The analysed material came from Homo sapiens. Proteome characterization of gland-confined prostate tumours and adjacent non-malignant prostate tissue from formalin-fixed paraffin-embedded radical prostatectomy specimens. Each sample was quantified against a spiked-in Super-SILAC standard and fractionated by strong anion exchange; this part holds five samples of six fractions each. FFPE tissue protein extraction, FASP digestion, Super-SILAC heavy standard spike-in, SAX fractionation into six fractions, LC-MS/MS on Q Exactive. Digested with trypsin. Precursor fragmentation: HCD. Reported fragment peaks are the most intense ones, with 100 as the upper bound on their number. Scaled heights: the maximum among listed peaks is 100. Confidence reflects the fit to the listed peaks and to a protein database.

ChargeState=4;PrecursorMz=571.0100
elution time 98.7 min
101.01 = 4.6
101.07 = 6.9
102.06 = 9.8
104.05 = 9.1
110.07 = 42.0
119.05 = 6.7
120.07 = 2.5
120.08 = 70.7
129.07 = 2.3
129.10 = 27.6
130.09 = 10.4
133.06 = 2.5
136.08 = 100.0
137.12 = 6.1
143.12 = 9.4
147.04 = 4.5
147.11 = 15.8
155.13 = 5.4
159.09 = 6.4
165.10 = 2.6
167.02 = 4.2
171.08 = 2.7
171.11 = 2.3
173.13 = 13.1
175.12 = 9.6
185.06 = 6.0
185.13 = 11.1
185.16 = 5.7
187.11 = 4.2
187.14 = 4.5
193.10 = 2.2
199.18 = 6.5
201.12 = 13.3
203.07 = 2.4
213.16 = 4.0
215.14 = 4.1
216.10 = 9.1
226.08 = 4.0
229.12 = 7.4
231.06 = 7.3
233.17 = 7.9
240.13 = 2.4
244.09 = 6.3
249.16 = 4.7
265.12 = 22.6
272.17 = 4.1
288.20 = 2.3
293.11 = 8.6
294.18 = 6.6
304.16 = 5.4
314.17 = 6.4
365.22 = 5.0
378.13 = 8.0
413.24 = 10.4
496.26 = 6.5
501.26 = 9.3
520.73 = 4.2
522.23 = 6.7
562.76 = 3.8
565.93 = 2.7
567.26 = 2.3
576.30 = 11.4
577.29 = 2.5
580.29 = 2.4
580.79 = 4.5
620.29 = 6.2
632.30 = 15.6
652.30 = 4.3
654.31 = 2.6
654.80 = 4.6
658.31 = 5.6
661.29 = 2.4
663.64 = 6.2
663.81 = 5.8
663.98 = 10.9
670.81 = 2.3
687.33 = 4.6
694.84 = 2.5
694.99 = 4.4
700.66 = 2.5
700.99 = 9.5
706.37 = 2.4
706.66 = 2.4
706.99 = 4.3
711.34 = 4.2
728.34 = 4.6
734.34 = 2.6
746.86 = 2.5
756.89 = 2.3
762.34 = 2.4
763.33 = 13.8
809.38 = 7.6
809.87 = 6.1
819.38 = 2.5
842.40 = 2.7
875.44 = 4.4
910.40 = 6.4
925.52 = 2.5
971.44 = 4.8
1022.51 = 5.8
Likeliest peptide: YENEKNN[Deamidated]GTAHFLEHMAFK
Confidence in the match: favoured
Competing matches: YENEKN[Deamidated]NGTAHFLEHMAFK, outside chance
Same sequence; the site is what is uncertain.
Precursor neutral mass: 2280.011 Da
Fragment annotation, taking the likeliest candidate: E immonium = 102.06 | M immonium = 104.05 | H immonium = 110.07 | F immonium = 120.08 | y1-H2O = 129.10 | y1-NH3 = 130.09 | Y immonium = 136.08 | y1 = 147.11 | int EN-CO = 216.10 | int EN-H2O = 226.08 | int EN = 244.09 | a2 = 265.12 | b2 = 293.11 | y2 = 294.18 | y3 = 365.22 | y4 = 496.26 | y9++ = 580.29 | y17+++ = 663.64 | y17+++ isotope = 663.98 | y12++ = 694.84 | y18+++ = 706.66 | y18+++ isotope = 706.99 | y14++ = 809.38 | y7 = 875.44 | y8 = 1022.51